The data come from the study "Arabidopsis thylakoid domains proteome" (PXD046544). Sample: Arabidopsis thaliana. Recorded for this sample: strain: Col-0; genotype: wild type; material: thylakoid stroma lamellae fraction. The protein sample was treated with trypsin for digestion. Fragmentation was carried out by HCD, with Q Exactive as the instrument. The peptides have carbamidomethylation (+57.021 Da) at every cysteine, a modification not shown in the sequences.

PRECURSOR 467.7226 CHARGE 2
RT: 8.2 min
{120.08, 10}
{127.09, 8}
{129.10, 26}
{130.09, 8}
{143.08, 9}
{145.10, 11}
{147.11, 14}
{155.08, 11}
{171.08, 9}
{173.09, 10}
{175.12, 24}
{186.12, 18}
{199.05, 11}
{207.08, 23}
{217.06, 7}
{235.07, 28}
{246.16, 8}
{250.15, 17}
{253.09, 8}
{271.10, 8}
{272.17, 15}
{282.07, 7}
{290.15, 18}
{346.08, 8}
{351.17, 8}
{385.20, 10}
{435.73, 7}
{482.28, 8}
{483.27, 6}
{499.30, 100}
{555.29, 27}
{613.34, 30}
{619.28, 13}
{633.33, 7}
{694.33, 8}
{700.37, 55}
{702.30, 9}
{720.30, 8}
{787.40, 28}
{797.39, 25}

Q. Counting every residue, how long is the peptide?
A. 8 amino acid residues.

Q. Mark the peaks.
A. 175.12 (y1), 499.30 (y4), 250.15 (y4++), 613.34 (y5), 700.37 (y6), 787.40 (y7), 235.07 (b2), 482.28 (y4-NH3), 385.20 (y7-H2O++), 171.08 (b2-CH4SO), 217.06 (b2-H2O), 207.08 (a2), 435.73 (p-CH4SO++)

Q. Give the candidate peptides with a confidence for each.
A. M(+15.99)SSNPNLR (very high, 99%)

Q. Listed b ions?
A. b2.

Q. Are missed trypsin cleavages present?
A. No.

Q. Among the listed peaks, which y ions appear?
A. y1, y4, y5, y6 and y7.

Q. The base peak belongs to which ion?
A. m/z 499.30: y4, the last 4 residues (PNLR), charge 1+.